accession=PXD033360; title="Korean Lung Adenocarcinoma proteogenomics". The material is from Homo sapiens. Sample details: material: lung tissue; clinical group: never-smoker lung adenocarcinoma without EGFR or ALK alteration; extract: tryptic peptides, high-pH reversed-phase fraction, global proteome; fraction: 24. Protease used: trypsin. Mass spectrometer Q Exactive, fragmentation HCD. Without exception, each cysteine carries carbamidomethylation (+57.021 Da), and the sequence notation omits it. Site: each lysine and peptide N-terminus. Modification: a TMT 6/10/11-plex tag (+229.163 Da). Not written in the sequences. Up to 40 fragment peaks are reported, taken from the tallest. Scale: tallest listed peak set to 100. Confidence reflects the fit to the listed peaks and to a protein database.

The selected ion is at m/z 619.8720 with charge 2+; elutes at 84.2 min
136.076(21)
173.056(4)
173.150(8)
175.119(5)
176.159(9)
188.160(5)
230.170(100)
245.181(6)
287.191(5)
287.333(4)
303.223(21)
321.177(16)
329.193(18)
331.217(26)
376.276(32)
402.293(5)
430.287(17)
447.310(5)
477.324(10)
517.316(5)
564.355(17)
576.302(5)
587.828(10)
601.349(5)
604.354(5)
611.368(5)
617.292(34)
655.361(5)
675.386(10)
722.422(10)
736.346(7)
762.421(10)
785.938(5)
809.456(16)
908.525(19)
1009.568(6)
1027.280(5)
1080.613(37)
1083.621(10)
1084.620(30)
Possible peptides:
1) TVSSASTK [0.99]
Formula: C47[13C]8H97N11[15N]2O18
Explained intensity: 53%
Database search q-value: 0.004
Protein: Immunoglobulin gamma-1 heavy chain (P0DOX5)
Protein positions: 116-123
Organism: Homo sapiens
Measured neutral mass: 1237.729 Da
Termini: one end was not made by the enzyme
What each peak is: 230.170 (cleaved tag), 303.223 (a(1)), 331.217 (b(1)), 376.276 (y(1)), 402.293 (a(2)), 430.287 (b(2)), 477.324 (y(2)), 517.316 (b(3)), 564.355 (y(3)), 604.354 (b(4)), 675.386 (b(5)), 722.422 (y(5)), 762.421 (b(6)), 809.456 (y(6)), 908.525 (y(7))